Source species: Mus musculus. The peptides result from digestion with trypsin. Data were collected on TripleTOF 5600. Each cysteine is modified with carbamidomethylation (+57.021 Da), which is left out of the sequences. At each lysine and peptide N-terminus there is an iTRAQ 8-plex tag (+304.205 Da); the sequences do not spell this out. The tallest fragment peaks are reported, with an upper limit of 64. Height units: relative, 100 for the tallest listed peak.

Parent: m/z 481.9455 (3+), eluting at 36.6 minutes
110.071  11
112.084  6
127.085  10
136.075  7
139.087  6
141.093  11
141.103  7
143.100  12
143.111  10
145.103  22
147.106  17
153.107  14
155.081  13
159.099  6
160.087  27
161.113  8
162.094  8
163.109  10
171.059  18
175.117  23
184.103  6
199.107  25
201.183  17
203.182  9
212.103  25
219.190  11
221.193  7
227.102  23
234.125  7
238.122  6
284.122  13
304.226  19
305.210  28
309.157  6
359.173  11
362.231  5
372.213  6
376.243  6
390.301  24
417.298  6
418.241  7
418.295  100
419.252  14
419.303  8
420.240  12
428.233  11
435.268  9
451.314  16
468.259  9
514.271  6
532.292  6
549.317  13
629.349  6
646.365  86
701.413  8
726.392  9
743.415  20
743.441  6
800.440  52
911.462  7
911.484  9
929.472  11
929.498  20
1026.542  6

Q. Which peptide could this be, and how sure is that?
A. LPEGPPNFLR
Match confidence: very high, 99%

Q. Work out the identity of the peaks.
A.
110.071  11 ?
112.084  6 ?
127.085  10 int. GP-CO
136.075  7 ?
139.087  6 ?
141.093  11 ?
141.103  7 ?
143.100  12 ?
143.111  10 ?
145.103  22 ?
147.106  17 ?
153.107  14 ?
155.081  13 int. GP
159.099  6 ?
160.087  27 ?
161.113  8 ?
162.094  8 ?
163.109  10 ?
171.059  18 ?
175.117  23 y1
184.103  6 ?
199.107  25 int. PE-CO
201.183  17 ?
203.182  9 ?
212.103  25 int. PN
219.190  11 ?
221.193  7 ?
227.102  23 int. PE
234.125  7 ?
238.122  6 ?
284.122  13 int. PEG
304.226  19 ?
305.210  28 cleaved tag
309.157  6 int. PPN
359.173  11 int. PNF
362.231  5 ?
372.213  6 y6^2+
376.243  6 ?
390.301  24 a1
417.298  6 ?
418.241  7 y3-NH3
418.295  100 b1
419.252  14 ?
419.303  8 ?
420.240  12 ?
428.233  11 ?
435.268  9 y3
451.314  16 ?
468.259  9 ?
514.271  6 ?
532.292  6 y4-NH3
549.317  13 y4
629.349  6 y5-NH3
646.365  86 y5
701.413  8 b4
726.392  9 y6-NH3
743.415  20 y6
743.441  6 ?
800.440  52 y7
911.462  7 ?
911.484  9 y8-H2O
929.472  11 y8
929.498  20 ?
1026.542  6 y9